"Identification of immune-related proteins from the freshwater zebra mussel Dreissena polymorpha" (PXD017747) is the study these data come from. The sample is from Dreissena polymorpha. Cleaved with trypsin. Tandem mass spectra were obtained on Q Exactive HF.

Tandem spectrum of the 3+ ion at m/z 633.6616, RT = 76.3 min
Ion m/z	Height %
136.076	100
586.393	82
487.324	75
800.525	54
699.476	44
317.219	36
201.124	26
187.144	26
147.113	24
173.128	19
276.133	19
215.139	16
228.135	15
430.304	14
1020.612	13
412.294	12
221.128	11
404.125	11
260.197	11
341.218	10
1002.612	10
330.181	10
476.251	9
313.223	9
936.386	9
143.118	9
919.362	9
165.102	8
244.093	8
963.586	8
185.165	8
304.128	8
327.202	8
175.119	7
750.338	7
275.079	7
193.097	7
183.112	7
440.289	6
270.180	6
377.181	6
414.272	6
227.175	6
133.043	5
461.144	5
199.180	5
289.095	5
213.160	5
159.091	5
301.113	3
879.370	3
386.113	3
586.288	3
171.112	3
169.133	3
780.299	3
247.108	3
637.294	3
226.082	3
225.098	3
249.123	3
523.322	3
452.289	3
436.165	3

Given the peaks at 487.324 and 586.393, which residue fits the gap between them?
Measured gap 99.069 versus residue mass 99.068: a match to valine (V).

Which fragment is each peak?
133.04 = imm. C(cam), 136.08 = imm. Y, 143.12 = int. GL-CO, 147.11 = y1, 171.11 = int. GL, 173.13 = a2, 183.11 = b2-H2O, 185.17 = int. LV-CO, 187.14 = int. TL-CO, 201.12 = b2, 213.16 = int. LV, 215.14 = int. TL, 221.13 = int. TF-CO, 226.08 = int. NE-H2O, 228.14 = int. GLG, 244.09 = int. NE, 249.12 = int. TF, 260.20 = y2, 270.18 = int. LVG, 275.08 = int. C[Carbamidomethyl]N, 276.13 = int. FQ, 289.10 = int. QC[Carbamidomethyl], 301.11 = int. NEG, 317.22 = y3, 327.20 = int. VGLG, 330.18 = b3-H2O, 341.22 = int. GLGL, 377.18 = int. TFQ, 386.11 = int. C[Carbamidomethyl]NE-H2O, 404.13 = int. C[Carbamidomethyl]NE, 412.29 = y4-H2O, 430.30 = y4, 436.17 = int. FQC[Carbamidomethyl], 461.14 = int. C[Carbamidomethyl]NEG, 476.25 = b4, 487.32 = y5, 586.39 = y6, 699.48 = y7, 800.53 = y8, 879.37 = b7, 919.36 = b8-NH3, 936.39 = b8, 963.59 = y9, 1020.61 = y10

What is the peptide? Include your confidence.
VTFQC[Carbamidomethyl]NEGYTLVGLGLK
ID confidence: 99%